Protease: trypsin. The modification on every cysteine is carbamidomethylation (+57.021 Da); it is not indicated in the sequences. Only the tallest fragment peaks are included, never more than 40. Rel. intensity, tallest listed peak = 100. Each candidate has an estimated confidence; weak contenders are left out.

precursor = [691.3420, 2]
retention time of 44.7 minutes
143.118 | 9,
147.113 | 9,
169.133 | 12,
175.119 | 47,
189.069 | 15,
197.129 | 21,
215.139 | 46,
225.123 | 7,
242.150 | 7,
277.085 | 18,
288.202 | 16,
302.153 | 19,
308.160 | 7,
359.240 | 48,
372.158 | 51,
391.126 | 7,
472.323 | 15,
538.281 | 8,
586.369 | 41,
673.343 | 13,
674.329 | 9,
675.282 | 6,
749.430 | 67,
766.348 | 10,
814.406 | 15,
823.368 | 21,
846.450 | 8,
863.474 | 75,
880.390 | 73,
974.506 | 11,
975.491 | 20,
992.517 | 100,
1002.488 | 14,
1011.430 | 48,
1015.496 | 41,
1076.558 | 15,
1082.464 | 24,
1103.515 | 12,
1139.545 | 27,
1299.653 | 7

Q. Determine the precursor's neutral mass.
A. Taking the proton mass 1.00728 off the m/z and then multiplying by 2 gives 1380.669 Da.

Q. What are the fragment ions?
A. 175.119 = y1 +R; 288.202 = y2 +L; 359.240 = y3 +A; 472.323 = y4 +I; 586.369 = y5 +N; 749.430 = y6 +Y; 863.474 = y7 +N; 992.517 = y8 +E; 1139.545 = y9 +M[Oxidation]; 846.450 = y7-NH3; 974.506 = y8-H2O; 975.491 = y8-NH3; 225.123 = b2-H2O; 372.158 = b3-H2O; 215.139 = a2; 277.085 = int. M[Oxidation]E; 391.126 = int. M[Oxidation]EN

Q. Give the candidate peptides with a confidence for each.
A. EIM[Oxidation]ENYNIALR
Assignment confidence: secure, 99%

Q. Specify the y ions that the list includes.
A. y1, y2, y3, y4, y5, y6, y7, y8 and y9.

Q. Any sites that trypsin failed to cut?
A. Zero missed sites.

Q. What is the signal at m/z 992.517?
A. The ion at m/z 992.517 is y8, corresponding to the last 8 residues (ENYNIALR), charge 1+.

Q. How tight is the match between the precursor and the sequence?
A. Theory gives m/z 691.3427; the error is then -0.9 ppm.